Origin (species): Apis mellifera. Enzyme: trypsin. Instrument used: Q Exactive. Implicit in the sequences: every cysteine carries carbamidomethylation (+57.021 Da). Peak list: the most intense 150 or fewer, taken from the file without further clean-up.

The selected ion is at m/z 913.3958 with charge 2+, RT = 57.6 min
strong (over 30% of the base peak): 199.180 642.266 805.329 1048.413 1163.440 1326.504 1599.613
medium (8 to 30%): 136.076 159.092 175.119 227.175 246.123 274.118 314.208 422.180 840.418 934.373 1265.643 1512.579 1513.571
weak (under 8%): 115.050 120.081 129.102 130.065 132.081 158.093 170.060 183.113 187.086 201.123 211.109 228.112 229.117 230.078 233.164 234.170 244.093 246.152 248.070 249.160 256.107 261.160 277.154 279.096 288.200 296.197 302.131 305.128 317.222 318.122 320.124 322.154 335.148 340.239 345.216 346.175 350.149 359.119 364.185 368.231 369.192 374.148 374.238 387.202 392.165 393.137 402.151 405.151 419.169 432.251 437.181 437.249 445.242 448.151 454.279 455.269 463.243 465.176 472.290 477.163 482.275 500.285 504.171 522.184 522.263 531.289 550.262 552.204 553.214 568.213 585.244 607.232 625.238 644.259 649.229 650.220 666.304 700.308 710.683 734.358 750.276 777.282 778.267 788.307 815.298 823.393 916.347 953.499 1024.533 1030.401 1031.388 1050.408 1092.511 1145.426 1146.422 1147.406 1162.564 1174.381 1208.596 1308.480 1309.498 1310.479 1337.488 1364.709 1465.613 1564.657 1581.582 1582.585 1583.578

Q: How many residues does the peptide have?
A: 14 amino acid residues.

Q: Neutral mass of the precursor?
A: It is 1824.777 Da, since (m/z − 1.00728) × 2 gives that value.

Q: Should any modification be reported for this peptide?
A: None.

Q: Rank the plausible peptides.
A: LISWYDNEYGYSCR
Probability: 99%

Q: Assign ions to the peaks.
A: y10 1326.504, y12 1599.613, y9 1163.440, y8 1048.413, y6 805.329, a2 199.180, y5 642.266, internal-SW 274.118, imm. W 159.092, internal-SW-CO 246.123, b2 227.175, y7 934.373, y3 422.180, y11 1512.579, y11 iso1 1513.571, b3 314.208, imm. Y 136.076, y1 175.119, y4 585.244, b3-H2O 296.197, y9-NH3 1146.422, internal-WY-CO 322.154, y8-NH3 1031.388, internal-SWY 437.181, y2 335.148, b4-H2O 482.275, y3-NH3 405.151, y12-NH3 1582.585, internal-ISW-H2O 369.192, y2-NH3 318.122, internal-SW-H2O 256.107, a4 472.290, internal-IS 201.123, y5-NH3 625.238, internal-NE 244.093, internal-DNE 359.119, internal-YDNE 522.184, y9-H2O 1145.426, y6-NH3 788.307, internal-WYD 465.176, internal-SWY-H2O 419.169, b4 500.285, internal-SC 248.070, internal-YD 279.096, y4-NH3 568.213, y12-NH3 iso1 1583.578, y8-H2O 1030.401, internal-YDN 393.137, internal-WY 350.149, y1-NH3 158.093, internal-IS-H2O 183.113, internal-ISW 387.202, internal-ISWY 550.262, internal-DN 230.078
Likely also present: YLSVVGPSALPPDQLDR (2+), giving b2 277.154, b3 364.185, y4 531.289, y7 840.418, y8 953.499, y12 1265.643, y13 1364.709